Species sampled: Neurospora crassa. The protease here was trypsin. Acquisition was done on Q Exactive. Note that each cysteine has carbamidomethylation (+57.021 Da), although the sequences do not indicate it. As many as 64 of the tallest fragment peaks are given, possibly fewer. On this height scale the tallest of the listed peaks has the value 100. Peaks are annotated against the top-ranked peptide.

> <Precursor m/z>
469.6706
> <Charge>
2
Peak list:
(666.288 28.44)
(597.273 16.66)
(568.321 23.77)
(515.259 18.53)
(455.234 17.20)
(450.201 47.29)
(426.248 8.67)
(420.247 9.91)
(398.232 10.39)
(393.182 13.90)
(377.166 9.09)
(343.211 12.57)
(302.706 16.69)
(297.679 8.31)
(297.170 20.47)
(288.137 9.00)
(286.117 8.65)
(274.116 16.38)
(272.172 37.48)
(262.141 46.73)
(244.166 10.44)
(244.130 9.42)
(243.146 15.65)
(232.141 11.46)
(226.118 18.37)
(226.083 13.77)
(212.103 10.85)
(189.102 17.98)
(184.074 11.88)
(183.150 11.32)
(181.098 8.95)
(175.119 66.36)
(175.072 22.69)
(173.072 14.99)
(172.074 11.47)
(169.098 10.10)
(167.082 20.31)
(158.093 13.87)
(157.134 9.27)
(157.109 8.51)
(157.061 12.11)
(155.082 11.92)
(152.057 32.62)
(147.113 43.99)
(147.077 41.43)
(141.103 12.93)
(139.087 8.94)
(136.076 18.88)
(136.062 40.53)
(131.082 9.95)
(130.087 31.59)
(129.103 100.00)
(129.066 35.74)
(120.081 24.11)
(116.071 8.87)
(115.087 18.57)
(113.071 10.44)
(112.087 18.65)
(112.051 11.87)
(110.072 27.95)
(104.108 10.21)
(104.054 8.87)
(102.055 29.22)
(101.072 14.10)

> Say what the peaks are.
104.054 imm M, 120.081 imm F, 129.103 y1-H2O, 130.087 y1-NH3, 147.077 a2, 147.113 y1, 157.061 b2-H2O, 175.072 b2, 244.130 y2-H2O, 262.141 y2, 377.166 y7-H3PO4^2+, 393.182 y3, 450.201 y4, 597.273 y5, 666.288 y6-H3PO4

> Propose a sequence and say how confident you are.
SSS[Phospho]FGMDK
Certainty: highly likely, 85%
Next best: SS[Phospho]SFGMDK, less likely, 10%

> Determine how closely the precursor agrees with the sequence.
Calc. m/z 469.6699, error +1.5 ppm.

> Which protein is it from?
DDENN domain-containing protein (NCU01659, V5IPI7), residues 874 to 881.

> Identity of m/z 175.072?
At m/z 175.072 the ion is b2, which denotes the first 2 residues (SS), charge 1+.

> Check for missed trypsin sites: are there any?
The peptide contains none.